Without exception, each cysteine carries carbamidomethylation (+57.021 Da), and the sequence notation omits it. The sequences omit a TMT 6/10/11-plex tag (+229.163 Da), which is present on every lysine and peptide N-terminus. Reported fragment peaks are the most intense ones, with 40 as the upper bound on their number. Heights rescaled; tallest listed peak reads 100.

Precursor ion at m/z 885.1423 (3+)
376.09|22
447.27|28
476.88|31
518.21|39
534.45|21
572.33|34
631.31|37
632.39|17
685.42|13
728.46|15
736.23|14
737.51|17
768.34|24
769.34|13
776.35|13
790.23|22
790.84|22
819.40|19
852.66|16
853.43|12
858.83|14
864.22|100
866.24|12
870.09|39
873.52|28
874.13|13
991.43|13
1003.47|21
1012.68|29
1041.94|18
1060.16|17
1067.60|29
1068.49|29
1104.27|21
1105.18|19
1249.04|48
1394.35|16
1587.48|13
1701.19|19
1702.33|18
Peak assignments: 376.09: y1, 447.27: y2, 476.88: y7^2+, 518.21: y3, 534.45: y8^2+, 572.33: b4, 631.31: y4, 632.39: y4 isotope, 685.42: b5, 728.46: b12-H2O^2+, 737.51: b12^2+, 768.34: y5, 769.34: y5 isotope, 1003.47: b17-NH3^2+ or b17-H2O^2+, 1041.94: y17^2+, 1067.60: y8, 1104.27: b19^2+
Possible sequences:
1. GGIDINTCNQNGLN(+0.98)ALHLAAK (prob. 85%)
2. GGIDINTCNQN(+0.98)GLNALHLAAK (prob. 5%)
The fragments leave the site open.
Mods: deamidation on N14 | Elemental formula: C107[13C]8H191N31[15N]2O36S | Share of listed intensity explained: 42% | Bonds covered: 10 of 20 | Residues whose order the peaks leave open: G1-D4, N6-G12, A15-L16

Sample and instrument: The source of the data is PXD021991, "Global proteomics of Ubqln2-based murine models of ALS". The study's record names Homo sapiens and Mus musculus. Recorded for this sample: material: hippocampus; tmt channels: Ubqln2 knockout and wild type littermates mixed; method: TMT10-plex SPS-MS3, Orbitrap Fusion; fraction: 7. Digestion was done with trypsin. Fragmentation | CID. Fragments were measured at unit resolution, so match them within 0.5 m/z.